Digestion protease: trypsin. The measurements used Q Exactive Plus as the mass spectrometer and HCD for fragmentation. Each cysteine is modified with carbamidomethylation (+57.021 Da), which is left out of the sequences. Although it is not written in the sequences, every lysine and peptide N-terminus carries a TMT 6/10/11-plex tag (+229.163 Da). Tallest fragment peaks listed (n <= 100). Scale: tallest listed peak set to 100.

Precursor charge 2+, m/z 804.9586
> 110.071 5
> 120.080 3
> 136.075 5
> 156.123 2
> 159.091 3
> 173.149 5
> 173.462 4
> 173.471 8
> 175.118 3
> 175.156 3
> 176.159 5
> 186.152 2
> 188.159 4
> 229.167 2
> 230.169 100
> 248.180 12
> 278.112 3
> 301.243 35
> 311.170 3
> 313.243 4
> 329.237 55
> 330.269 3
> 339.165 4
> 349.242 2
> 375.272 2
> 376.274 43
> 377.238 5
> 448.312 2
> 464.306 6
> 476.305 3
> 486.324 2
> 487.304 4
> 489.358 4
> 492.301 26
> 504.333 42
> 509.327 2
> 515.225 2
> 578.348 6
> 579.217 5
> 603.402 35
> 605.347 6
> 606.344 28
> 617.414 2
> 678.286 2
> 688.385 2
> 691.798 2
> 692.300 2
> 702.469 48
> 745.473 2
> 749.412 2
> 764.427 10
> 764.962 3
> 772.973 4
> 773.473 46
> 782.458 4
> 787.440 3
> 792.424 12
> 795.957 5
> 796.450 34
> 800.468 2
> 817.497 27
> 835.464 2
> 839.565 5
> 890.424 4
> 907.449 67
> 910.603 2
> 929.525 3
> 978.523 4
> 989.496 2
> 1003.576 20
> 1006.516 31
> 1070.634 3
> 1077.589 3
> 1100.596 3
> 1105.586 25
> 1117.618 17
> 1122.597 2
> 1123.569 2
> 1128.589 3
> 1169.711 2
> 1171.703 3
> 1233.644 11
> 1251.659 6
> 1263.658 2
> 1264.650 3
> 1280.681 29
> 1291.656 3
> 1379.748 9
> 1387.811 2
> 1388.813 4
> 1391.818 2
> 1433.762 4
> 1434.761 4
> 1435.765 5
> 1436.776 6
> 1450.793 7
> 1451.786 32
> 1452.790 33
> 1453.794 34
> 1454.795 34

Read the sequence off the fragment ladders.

Precursor m/z 804.9586 at 2+ works out to 1607.903 Da neutral mass.

y series | from C-terminus | start H2O + H+ (19.018):
y1 376.274: +357.256 = K(+229.16)
y2 504.333: +128.059 = Q
y3 603.402: +99.069 = V
y4 702.469: +99.067 = V
y5 817.497: +115.028 = D
y6 1003.576: +186.079 = W
y7 1117.618: +114.042 = N
y8 1280.681: +163.063 = Y
Spacing between the final y ion and MH+: 328.23 = V with the terminal +229.16

The b series is read from the N-terminus and starts from a proton (1.007):
b1 329.237: +328.230 = V with the terminal +229.16
b2 492.301: +163.064 = Y
b3 606.344: +114.043 = N
b4 792.424: +186.080 = W
b5 907.449: +115.025 = D
b6 1006.516: +99.067 = V
b7 1105.586: +99.070 = V
b8 1233.644: +128.058 = Q
Difference between MH+ less water and the last b ion: 357.26 = K(+229.16)

The assignment is VYNWDVVQK, and calculation gives its mass as 1607.908 Da.

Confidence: confident
Fragment ions: 230.169 cleaved tag | 907.449 b5 | 329.237 b1 | 702.469 y4 | 376.274 y1 | 504.333 y2 | 603.402 y3 | 301.243 a1 | 796.450 precursor-NH3^2+ | 1006.516 b6 | 1280.681 y8 | 606.344 b3 | 817.497 y5 | 492.301 b2 | 1105.586 b7 | 1003.576 y6 | 1117.618 y7 | 792.424 b4 | 1233.644 b8 | 764.427 a4 | 578.348 a3 | 464.306 a2 | 795.957 precursor-H2O^2+ | 136.075 imm(Y) | 579.217 internal YNWD | 978.523 a6 | 487.304 y2-NH3 | 890.424 b5-NH3 | 1100.596 y7-NH3 | 159.091 imm(W) | 1077.589 a7 | 278.112 internal YN | 1263.658 y8-NH3 | 486.324 y2-H2O | 800.468 y5-NH3 | 515.225 internal NWDV | 989.496 b6-NH3